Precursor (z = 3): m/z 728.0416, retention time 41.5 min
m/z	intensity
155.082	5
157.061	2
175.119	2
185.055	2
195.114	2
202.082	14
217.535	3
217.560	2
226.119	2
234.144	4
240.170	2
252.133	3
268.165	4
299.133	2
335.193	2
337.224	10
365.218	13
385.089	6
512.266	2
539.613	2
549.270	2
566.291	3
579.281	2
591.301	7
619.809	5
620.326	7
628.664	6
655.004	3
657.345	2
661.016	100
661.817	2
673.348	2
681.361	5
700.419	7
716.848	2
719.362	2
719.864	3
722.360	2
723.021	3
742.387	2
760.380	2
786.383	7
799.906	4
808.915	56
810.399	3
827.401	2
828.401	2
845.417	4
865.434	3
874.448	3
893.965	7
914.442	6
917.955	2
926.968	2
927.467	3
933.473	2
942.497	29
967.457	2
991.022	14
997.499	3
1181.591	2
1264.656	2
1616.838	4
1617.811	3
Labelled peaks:
* 234.144 = y2
* 335.193 = y3
* 620.326 = y6
* 673.348 = y13²⁺
* 760.380 = y15²⁺
* 1616.838 = y16
* 808.915 = y16²⁺
* 893.965 = y18²⁺
* 942.497 = y19²⁺
* 628.664 = y19³⁺
* 991.022 = y20²⁺
* 661.016 = y20³⁺
* 202.082 = b2
* 299.133 = b3
* 566.291 = b6
* 828.401 = y8-NH3
* 799.906 = y16-H2O²⁺
* 933.473 = y19-H2O²⁺
* 185.055 = b2-NH3
* 549.270 = b6-NH3
* 865.434 = b18-NH3²⁺
* 722.360 = prec-NH3³⁺
* 252.133 = int. PPG
* 268.165 = int. PGI
* 365.218 = int. PPGI
Potential peptides: {"SNPPGIPSSGSSRLPQPSTTSK": "90%"}
Monoisotopic mass: 2181.1026 Da
Precursor mass error: +0.2 ppm
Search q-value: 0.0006
Protein match: Zinc finger C2HC domain-containing protein 1A (Zc2hc1a, Q8BJH1)
Position in protein: 176-197
Taxon: Mus musculus
Precursor neutral mass: 2181.103 Da
Stretches of unproven order: S1-N2, G5-I6, G10-Q16, P17-T19, S21-K22

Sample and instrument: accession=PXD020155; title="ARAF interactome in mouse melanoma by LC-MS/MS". Source organism: Mus musculus. The sample: strain: NRAS-mutated mouse melanoma cells; material: cultured melanoma cells; medium: HAM F-12 with 10% fetal bovine serum; extract: anti-ARAF immunoprecipitation, on-bead tryptic digest. Protease used: trypsin. The instrument in this experiment was Q Exactive HF-X; ions were fragmented by HCD.